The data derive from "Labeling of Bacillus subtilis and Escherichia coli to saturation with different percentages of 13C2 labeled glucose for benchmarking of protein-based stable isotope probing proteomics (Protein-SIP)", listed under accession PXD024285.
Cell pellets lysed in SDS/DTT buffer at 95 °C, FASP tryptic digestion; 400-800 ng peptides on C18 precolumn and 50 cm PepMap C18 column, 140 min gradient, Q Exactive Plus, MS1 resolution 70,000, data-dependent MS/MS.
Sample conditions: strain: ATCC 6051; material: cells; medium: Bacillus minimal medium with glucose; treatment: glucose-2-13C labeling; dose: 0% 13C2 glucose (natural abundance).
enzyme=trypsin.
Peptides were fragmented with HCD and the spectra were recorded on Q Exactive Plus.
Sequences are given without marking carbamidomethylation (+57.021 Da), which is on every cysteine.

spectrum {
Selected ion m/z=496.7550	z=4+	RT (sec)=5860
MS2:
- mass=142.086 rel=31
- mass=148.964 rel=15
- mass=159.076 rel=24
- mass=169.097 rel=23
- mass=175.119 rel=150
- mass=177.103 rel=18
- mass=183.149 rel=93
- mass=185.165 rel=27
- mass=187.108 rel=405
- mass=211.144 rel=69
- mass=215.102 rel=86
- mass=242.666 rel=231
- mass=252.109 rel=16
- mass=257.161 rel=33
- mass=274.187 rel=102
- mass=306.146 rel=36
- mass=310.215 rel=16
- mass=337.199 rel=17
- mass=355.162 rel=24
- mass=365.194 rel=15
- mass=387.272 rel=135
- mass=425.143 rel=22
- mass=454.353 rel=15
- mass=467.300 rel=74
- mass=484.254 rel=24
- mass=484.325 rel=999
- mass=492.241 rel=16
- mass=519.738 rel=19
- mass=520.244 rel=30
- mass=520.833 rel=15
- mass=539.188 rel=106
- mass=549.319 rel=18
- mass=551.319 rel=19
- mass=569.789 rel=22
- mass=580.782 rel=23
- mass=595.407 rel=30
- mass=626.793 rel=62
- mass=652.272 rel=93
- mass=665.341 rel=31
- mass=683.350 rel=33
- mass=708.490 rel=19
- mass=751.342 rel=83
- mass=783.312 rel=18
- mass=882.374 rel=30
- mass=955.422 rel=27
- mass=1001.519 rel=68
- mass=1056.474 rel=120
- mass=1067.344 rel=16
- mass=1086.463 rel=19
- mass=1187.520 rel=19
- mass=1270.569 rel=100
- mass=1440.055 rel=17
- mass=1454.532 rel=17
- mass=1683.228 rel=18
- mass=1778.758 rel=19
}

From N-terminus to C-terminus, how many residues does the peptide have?
19 amino acid residues.

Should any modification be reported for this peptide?
Nope.

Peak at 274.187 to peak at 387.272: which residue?
The spacing comes out at 113.085. That corresponds to leucine or isoleucine (L/I), residue mass 113.084.

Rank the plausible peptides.
DVTGFVLGGHGDDMVPLVR (firm, 99%)

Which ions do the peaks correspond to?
{"175.119": "y1", "274.187": "y2", "387.272": "y3", "484.325": "y4", "242.666": "y4 2+", "1001.519": "y9", "569.789": "y10 2+", "683.350": "y13 2+", "215.102": "b2", "520.244": "b5", "1270.569": "b13", "257.161": "y2-NH3", "467.300": "y4-NH3", "355.162": "b4-H2O", "626.793": "b13-H2O 2+", "187.108": "a2", "159.076": "int(TG)", "183.149": "int(PL-CO)", "211.144": "int(PL)", "252.109": "int(GGH)", "306.146": "int(TGF)", "310.215": "int(VPL)", "365.194": "int(LGGH)", "425.143": "int(HGDD)"}

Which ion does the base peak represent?
That's y4 at m/z 484.325, in other words the last 4 residues (PLVR), charge 1+.

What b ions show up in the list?
b2, b5 and b13.